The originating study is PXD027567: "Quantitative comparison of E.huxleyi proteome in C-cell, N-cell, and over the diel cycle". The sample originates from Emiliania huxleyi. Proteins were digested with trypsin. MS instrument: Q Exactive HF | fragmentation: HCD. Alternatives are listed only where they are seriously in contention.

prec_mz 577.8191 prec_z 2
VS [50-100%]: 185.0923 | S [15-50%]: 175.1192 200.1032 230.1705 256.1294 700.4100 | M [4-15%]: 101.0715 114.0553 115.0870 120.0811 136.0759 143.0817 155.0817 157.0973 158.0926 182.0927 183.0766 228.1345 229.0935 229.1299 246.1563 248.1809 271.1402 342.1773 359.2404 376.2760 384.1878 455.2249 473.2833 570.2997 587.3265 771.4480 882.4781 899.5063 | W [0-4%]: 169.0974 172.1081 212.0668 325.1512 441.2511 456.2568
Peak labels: 175.1192 y1 +R; 246.1563 y2 +A; 359.2404 y3 +L; 473.2833 y4 +N; 587.3265 y5 +N; 700.4100 y6 +L; 771.4480 y7 +A; 899.5063 y8 +Q; 114.0553 b1 +(ac)-A; 185.0923 b2 +A; 256.1294 b3 +A; 384.1878 b4 +Q; 455.2249 b5 +A; 158.0926 y1-17; 229.1299 y2-17; 456.2568 y4-17; 570.2997 y5-17; 882.4781 y8-17; 157.0973 a2; 228.1345 a3; 115.0870 AA-28 internal; 143.0817 AA internal; 172.1081 AQ-28 internal; 200.1032 AQ internal; 229.0935 NN internal; 271.1402 AAQ internal; 342.1773 LNN internal; 101.0715 immonium Q
Proposed peptides: {"(ac)-AAAQALNNLAR": "99%"}
Molecular formula: C48H83N17O16
Monoisotopic mass: 1153.6204 Da
Precursor error: +2.8 ppm
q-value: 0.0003
Protein: Prohibitin (EMIHUDRAFT_63063, R1FPT0)
Protein positions: 2-12
Organism: Emiliania huxleyi
Neutral mass: 1153.624 Da
Stretches of unproven order: none